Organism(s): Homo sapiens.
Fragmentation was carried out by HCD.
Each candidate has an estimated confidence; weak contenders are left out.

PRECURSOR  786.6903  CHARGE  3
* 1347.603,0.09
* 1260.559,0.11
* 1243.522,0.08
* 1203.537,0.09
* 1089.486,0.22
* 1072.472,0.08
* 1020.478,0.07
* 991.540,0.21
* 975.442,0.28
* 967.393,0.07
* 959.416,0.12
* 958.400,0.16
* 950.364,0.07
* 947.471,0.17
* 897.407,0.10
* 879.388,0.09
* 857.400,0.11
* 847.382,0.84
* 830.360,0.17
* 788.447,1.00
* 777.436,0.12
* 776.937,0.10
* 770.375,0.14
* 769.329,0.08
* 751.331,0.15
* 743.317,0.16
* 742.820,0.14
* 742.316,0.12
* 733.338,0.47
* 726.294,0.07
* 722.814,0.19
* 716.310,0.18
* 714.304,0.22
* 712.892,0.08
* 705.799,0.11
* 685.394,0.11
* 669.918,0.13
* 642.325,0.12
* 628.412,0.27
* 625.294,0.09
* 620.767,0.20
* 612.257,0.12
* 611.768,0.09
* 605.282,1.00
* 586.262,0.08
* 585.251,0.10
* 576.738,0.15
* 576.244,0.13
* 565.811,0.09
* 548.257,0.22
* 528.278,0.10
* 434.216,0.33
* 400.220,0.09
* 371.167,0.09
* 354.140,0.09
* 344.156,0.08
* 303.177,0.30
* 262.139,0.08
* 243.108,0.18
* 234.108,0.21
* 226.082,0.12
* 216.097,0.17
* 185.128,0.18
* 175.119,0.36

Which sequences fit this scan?
LASQQNQSGPSGNNQNQGNMQR, probability 99%

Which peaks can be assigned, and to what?
175.119 (y1), 303.177 (y2), 434.216 (y3), 548.257 (y4), 605.282 (y5), 733.338 (y6), 847.382 (y7), 975.442 (y8), 1089.486 (y9), 1203.537 (y10), 1260.559 (y11), 722.814 (y13++), 751.331 (y14++), 185.128 (b2), 400.220 (b4), 528.278 (b5), 642.325 (b6), 770.375 (b7), 857.400 (b8), 716.310 (y6-NH3), 830.360 (y7-NH3), 958.400 (y8-NH3), 1072.472 (y9-NH3), 1243.522 (y11-NH3), 714.304 (y13-NH3++), 742.316 (y14-H2O++), 742.820 (y14-NH3++), 625.294 (b6-NH3), 897.407 (b9-NH3), 216.097 (internal-SQ), 243.108 (internal-QN), 344.156 (internal-SQQ), 371.167 (internal-QQN), 743.317 (y14-NH3++ iso1)

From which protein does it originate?
TAR DNA-binding protein 43 (TARDBP, Q13148), residues 340 to 361.

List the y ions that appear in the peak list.
y1, y2, y3, y4, y5, y6, y7, y8, y9, y10, y11, y13 and y14.